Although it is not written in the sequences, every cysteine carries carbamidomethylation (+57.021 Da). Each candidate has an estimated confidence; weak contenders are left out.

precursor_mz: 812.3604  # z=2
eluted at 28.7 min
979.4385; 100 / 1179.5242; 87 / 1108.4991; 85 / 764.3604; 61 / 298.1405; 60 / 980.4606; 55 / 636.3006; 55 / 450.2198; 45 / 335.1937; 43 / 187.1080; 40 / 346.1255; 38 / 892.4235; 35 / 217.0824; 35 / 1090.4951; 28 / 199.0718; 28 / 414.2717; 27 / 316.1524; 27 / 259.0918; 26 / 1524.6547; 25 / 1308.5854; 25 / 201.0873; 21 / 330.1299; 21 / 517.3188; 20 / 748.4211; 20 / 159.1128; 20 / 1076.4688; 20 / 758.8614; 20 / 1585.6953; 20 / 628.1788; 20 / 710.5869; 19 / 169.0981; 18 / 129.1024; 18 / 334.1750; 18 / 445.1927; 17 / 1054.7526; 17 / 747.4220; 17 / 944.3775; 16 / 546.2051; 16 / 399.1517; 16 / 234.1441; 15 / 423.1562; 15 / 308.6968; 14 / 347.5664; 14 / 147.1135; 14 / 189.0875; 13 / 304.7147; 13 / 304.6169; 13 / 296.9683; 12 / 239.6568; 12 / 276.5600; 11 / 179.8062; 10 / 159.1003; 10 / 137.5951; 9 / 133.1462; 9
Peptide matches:
1) VSEEAESQQWDTSK (secure)
PTMs: none
Molecular formula: C67H102N18O29
Theoretical neutral mass: 1622.7060 Da
Matched intensity: 68%
Cleavages seen: 13 of 13
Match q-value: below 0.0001
From protein: Spectrin beta chain, non-erythrocytic 1 (Sptbn1, Q62261)
Location: 2109-2122
Observed mass: 1622.706 Da
Stretches of unproven order: none
Peak identities: {"129.1024": "y1-H2O", "147.1135": "y1", "159.1128": "a2", "169.0981": "b2-H2O", "187.1080": "b2", "189.0875": "int. TS", "199.0718": "int. SE-H2O", "201.0873": "int. EA", "217.0824": "int. SE", "234.1441": "y2", "259.0918": "int. EE", "298.1405": "b3-H2O", "316.1524": "b3", "330.1299": "int. EEA", "335.1937": "y3", "346.1255": "int. SEE", "445.1927": "b4", "450.2198": "y4", "636.3006": "y5", "764.3604": "y6", "892.4235": "y7", "979.4385": "y8", "1090.4951": "y9-H2O", "1108.4991": "y9", "1179.5242": "y10", "1308.5854": "y11", "1524.6547": "y13"}

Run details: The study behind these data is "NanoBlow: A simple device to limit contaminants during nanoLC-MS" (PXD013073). Organism(s): Mus musculus. The study tests a simple gas-curtain device (NanoBlow) that keeps contaminant ions out of the mass spectrometer inlet during nanoLC-MS. A mouse brain tryptic digest was injected repeatedly at two peptide loads to follow contaminant build-up and peptide identifications over many injections. The enzyme used for digestion was trypsin. Precursors were fragmented using HCD; instrument: Q Exactive.